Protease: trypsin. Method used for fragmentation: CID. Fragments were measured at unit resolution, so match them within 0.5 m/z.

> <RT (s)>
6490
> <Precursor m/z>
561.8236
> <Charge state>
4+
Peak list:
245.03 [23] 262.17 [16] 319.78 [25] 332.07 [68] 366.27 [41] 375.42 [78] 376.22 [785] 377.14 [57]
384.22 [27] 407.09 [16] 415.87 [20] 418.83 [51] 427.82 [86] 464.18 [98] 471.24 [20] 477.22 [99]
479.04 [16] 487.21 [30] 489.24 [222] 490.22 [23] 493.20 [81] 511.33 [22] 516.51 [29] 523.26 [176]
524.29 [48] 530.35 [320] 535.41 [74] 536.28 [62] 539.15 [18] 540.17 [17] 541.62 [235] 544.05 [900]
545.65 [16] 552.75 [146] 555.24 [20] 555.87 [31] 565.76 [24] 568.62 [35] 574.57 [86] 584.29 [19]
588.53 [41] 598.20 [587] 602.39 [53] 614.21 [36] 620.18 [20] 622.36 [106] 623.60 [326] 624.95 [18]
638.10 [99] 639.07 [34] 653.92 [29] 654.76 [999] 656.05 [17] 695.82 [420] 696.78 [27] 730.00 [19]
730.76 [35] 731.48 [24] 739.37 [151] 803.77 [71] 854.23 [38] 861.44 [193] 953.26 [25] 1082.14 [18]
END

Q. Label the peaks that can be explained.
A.
376.22: y1
523.26: y2
638.10: y3
319.78: y3^2
384.22: y4^2
427.82: y5^2
565.76: b6^2
622.36: b7^2
695.82: b8^2
739.37: b9^2
861.44: b11^2
377.14: y1 iso1
524.29: y2 iso1
639.07: y3 iso1

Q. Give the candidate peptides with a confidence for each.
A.
* [TMT6plex]-K[TMT6plex]VTVEDLFSEDFK[TMT6plex] (0.99)

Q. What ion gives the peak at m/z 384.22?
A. Peak at m/z 384.22, assigned y4^2: the last 4 residues (EDFK), charge 2+.

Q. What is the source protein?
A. A-type potassium channel modulatory protein DPP6 (Dpp6, Q9Z218), residues 69 to 81.